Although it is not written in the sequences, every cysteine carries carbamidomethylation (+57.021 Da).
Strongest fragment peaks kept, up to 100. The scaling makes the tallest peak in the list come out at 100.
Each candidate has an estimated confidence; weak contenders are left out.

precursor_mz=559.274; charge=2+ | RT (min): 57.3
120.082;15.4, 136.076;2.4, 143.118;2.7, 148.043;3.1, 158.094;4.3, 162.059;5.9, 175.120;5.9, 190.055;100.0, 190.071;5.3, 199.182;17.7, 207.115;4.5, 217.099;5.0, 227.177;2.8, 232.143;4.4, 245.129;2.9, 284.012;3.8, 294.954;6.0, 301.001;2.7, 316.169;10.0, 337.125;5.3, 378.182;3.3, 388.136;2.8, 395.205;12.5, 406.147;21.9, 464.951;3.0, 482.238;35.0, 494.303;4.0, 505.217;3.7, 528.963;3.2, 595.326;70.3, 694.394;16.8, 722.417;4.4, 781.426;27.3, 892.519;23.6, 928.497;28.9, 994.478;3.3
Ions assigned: 175.120 y1; 232.143 y2; 395.205 y3; 482.238 y4; 595.326 y5; 694.394 y6; 781.426 y7; 928.497 y8; 190.055 b1; 337.125 b2; 158.094 y1-NH3; 378.182 y3-NH3; 406.147 b3-H2O; 505.217 b4-H2O; 162.059 a1; 120.082 imm. F; 136.076 imm. Y
Candidates:
1. [Acetyl]-M[Oxidation]FSVLSYGR | very high, 99%
Chemical formula: C50H76N12O15S
Cleavages seen: 8 of 8
Source protein: Protein phosphatase PTC7 homolog (PPTC7, Q8NI37)
Residues: 1-9
Measured neutral mass: 1116.533 Da
Stretches of unproven order: none

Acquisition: The sample originates from Homo sapiens. The protein sample was treated with trypsin for digestion. These are HCD spectra.